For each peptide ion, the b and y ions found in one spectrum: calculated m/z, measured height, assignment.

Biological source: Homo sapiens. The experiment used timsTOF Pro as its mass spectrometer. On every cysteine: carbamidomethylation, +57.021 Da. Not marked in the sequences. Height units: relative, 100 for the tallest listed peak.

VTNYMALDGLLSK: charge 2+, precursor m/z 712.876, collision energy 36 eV
315.166(75%) b3;
347.229(100%) y3;
478.230(72%) b4;
517.334(49%) y5;
680.307(64%) b6;
745.445(88%) y7;
793.391(42%) b7;
816.483(73%) y8;
908.418(69%) b8;
947.523(86%) y9;
965.440(54%) b9;
1110.586(54%) y10

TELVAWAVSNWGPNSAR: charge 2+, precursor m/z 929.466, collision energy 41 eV
443.250(83%) b4;
514.287(81%) b5;
544.284(56%) y5;
601.305(100%) y6;
700.366(56%) b6;
901.427(52%) y8;
988.460(68%) y9;
1087.528(22%) y10;
1158.565(69%) y11

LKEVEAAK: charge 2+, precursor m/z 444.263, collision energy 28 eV
289.187(48%) y3;
418.230(40%) y4;
470.297(37%) b4;
517.298(94%) y5;
646.341(100%) y6;
670.377(48%) b6;
741.414(55%) b7;
774.436(83%) y7

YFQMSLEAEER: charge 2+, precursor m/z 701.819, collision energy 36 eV
304.162(74%) y2;
311.139(62%) b2;
433.204(45%) y3;
439.198(49%) b3;
504.241(79%) y4;
633.284(62%) y5;
657.270(30%) b5;
746.368(95%) y6;
833.400(100%) y7;
899.397(42%) b7;
964.440(52%) y8;
1092.499(40%) y9;
1099.476(5%) b9;
1239.567(43%) y10

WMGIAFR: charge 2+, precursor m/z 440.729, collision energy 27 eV
318.127(25%) b2;
322.187(24%) y2;
375.149(46%) b3;
393.224(51%) y3;
506.309(24%) y4;
563.330(49%) y5;
694.370(100%) y6

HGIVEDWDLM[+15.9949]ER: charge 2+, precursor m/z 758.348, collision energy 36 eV
308.172(100%) b3;
536.283(65%) b5;
564.281(65%) y4;
651.310(44%) b6;
679.308(59%) y5;
865.387(56%) y6;
952.416(47%) b8;
980.414(54%) y7;
1109.457(79%) y8;
1208.525(77%) y9;
1212.535(57%) b10;
1321.609(7%) y10;
1378.631(47%) y11

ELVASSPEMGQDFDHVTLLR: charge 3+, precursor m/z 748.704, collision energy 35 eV
243.134(59%) b2;
342.202(84%) b3;
413.239(23%) b4;
500.782(76%) y8 2+;
502.335(37%) y4;
587.304(46%) b6;
601.403(58%) y5;
650.836(76%) y11 2+;
684.356(34%) b7;
716.356(59%) y12 2+;
738.462(58%) y6;
780.877(100%) y13 2+;
829.404(92%) y14 2+;
853.489(57%) y7;
872.920(36%) y15 2+;
916.436(56%) y16 2+;
951.954(61%) y17 2+;
1000.557(20%) y8;
1001.461(84%) b10;
1001.489(52%) y18 2+;
1115.584(53%) y9;
1243.643(54%) y10;
1244.546(19%) b12;
1300.664(50%) y11;
1657.800(27%) y14

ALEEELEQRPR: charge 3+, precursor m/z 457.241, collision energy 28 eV
272.172(18%) y2;
399.733(25%) y6 2+;
428.273(14%) y3;
464.254(33%) y7 2+;
528.775(22%) y8 2+;
556.331(13%) y4;
593.297(100%) y9 2+;
649.839(25%) y10 2+;
685.340(17%) b6;
798.458(12%) y6;
927.501(12%) y7

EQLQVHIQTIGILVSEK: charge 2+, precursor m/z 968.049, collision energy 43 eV
276.155(48%) y2;
499.251(66%) b4;
575.340(74%) y5;
598.320(93%) b5;
735.378(100%) b6;
745.445(99%) y7;
848.462(31%) b7;
976.521(64%) b8;
1190.653(41%) b10;
1200.720(40%) y11;
1337.779(69%) y12;
1360.758(76%) b12